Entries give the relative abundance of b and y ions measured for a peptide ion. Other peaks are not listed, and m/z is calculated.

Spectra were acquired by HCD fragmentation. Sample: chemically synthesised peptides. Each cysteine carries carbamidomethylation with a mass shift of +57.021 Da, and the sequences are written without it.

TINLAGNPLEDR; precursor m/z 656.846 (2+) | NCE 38
871.427;1000 = y8
800.390;802 = y7
175.119;737 = y1
215.139;682 = b2
329.182;641 = b3
1098.554;586 = y10
629.325;509 = y5
290.146;220 = y2
984.511;176 = y9
743.368;136 = y6
442.266;105 = b4
419.188;59 = y3
532.273;52 = y4

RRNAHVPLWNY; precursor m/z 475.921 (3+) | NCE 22
622.842;1000 = b10^2
565.820;648 = b9^2
472.780;559 = b8^2
182.081;324 = y1
296.124;117 = y2
367.712;101 = b6^2
482.203;20 = y3
318.178;19 = b5^2

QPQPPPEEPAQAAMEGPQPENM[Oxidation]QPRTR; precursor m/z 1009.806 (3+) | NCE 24
1337.621;1000 = y24^2
1289.095;821 = y23^2
1240.568;464 = y22^2
354.177;430 = b3
1062.999;409 = y19^2
1127.521;266 = y20^2
226.119;175 = b2
572.780;173 = y9^2
903.421;155 = b8
713.846;142 = y12^2
459.732;114 = y7^2
1192.042;70 = y21^2
978.954;54 = y17^2
451.230;46 = b4
843.888;45 = y14^2

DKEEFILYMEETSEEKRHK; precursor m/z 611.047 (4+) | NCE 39
147.113;1000 = y1
762.367;301 = b6
649.283;283 = b5
913.485;235 = y7
572.291;211 = y9^2
636.813;200 = y10^2
702.333;195 = y11^2
783.865;189 = y12^2
440.273;164 = y3
507.770;158 = y8^2
1014.533;157 = y8
568.368;146 = y4
875.451;142 = b7
284.172;133 = y2
1143.575;125 = y9
826.453;112 = y6
244.129;111 = b2
502.214;91 = b4

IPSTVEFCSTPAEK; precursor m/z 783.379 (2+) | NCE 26
726.837;1000 = y13^2
1068.467;365 = y9
444.245;275 = y4
939.424;217 = y8
1355.615;198 = y12
792.356;136 = y7
1167.535;125 = y10
211.144;103 = b2
498.292;90 = b5
1268.583;81 = y11
627.335;77 = b6
632.325;71 = y6
147.113;48 = y1
399.224;43 = b4
298.176;41 = b3
1452.667;41 = y13
1122.514;41 = b10
545.293;37 = y5
276.155;36 = y2
934.434;16 = b8
678.311;14 = y12^2
347.193;12 = y3
1419.646;8 = b13
584.271;7 = y10^2
1021.466;6 = b9

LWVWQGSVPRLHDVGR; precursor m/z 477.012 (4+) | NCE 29
596.831;1000 = y11^2
660.860;947 = y12^2
300.171;360 = b2
753.900;330 = y13^2
475.270;322 = y8^2
661.872;220 = b11^2
331.209;191 = y3
502.936;114 = y13^3
568.320;107 = y10^2
524.804;71 = y9^2
399.239;66 = b3
803.434;57 = y14^2
175.119;44 = y1
535.958;39 = y14^3
446.236;35 = y4
583.295;31 = y5
585.318;29 = b4
597.985;24 = y15^3
696.379;18 = y6
398.223;17 = y11^3
317.182;15 = y8^3
605.330;14 = b10^2

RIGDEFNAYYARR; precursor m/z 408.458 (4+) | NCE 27
457.236;1000 = y7^2
571.283;554 = b5
400.214;491 = y6^2
442.241;393 = b4
530.770;256 = y8^2
364.696;159 = y5^2
270.192;86 = b2
175.119;82 = y1
718.352;70 = b6
327.214;62 = b3
283.164;61 = y4^2
565.320;33 = y4
595.291;30 = y9^2
402.257;20 = y3
832.395;14 = b7
354.182;12 = y8^3
728.384;10 = y5
201.632;8 = y3^2
799.421;4 = y6